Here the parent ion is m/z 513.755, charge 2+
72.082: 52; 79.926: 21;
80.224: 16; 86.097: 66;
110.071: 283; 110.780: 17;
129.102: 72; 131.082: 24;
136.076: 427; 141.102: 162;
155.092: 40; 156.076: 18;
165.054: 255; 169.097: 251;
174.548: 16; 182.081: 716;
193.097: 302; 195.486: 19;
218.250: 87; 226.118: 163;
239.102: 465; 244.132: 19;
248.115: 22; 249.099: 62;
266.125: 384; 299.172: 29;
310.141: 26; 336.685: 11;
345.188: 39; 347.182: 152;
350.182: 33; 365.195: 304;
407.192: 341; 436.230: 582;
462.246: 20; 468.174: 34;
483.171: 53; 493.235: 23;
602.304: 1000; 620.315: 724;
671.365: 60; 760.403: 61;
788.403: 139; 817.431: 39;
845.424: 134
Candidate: HQVAPSPAGY, 0.99
PTMs: none
Elemental formula: C46H67N13O14
Intensity explained: 84%
Backbone bonds with an ion: 7 of 9
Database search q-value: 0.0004
Source protein: Transcription elongation factor SPT5 (SUPT5H, O00267)
Neutral mass: 1025.495 Da
Order not shown by the fragments: H1-Q2, P5-S6
What each peak is: y1 at 182.081 | y2 at 239.102 | y3 at 310.141 | y4 at 407.192 | b2 at 266.125 | b3 at 365.195 | b4 at 436.230 | b6 at 620.315 | b8 at 788.403 | b9 at 845.424 | b2-H2O at 248.115 | b2-NH3 at 249.099 | b3-H2O at 347.182 | b6-H2O at 602.304 | b7-H2O 2+ at 350.182 | a9 at 817.431 | internal AP-CO at 141.102 | internal AP at 169.097 | internal PAG at 226.118 | internal QVA at 299.172 | imm. V at 72.082 | imm. H at 110.071 | imm. Y at 136.076

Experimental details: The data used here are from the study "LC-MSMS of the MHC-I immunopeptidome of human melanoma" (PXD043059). The sample derives from Homo sapiens. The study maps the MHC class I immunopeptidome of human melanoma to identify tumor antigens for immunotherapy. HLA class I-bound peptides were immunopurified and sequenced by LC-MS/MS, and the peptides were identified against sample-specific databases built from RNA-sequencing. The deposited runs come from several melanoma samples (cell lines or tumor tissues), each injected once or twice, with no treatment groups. Sample conditions: extract: MHC class I immunoprecipitated peptides. Digestion: none; peptides measured without protease treatment. Run on orbitrap.